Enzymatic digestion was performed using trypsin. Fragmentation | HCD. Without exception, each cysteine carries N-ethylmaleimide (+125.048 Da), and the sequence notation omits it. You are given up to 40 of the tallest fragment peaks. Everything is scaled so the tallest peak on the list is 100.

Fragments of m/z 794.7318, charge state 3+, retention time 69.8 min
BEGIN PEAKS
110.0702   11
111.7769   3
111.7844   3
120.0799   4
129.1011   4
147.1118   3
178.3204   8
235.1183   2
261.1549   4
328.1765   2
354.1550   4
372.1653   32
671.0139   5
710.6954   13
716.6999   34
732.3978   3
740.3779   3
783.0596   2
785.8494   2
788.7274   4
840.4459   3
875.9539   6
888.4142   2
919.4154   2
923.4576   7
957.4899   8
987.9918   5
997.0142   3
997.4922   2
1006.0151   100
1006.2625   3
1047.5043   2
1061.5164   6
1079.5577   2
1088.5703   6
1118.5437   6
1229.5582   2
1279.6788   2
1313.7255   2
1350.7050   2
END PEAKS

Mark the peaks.
y18²⁺ at 1006.02, y19³⁺ at 716.70, b3 at 372.17, H immonium at 110.07, y17²⁺ at 957.49, y8 at 923.46, b19²⁺ at 1061.52, y16²⁺ at 875.95, b20²⁺ at 1118.54, y18³⁺ at 671.01, b18²⁺ at 987.99, y1-H2O at 129.10, precursor-H2O³⁺ at 788.73, b3-H2O at 354.16, y2 at 261.15, F immonium at 120.08, y18-H2O²⁺ at 997.01, y20³⁺ at 740.38, y1 at 147.11, y13²⁺ at 732.40, y15²⁺ at 840.45, y9 at 1079.56, y12 at 1350.71, y18-NH3²⁺ at 997.49, internal HP at 235.12, y11 at 1279.68

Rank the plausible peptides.
YAHPYASELASLRPPSSFFNK (confident, 99%)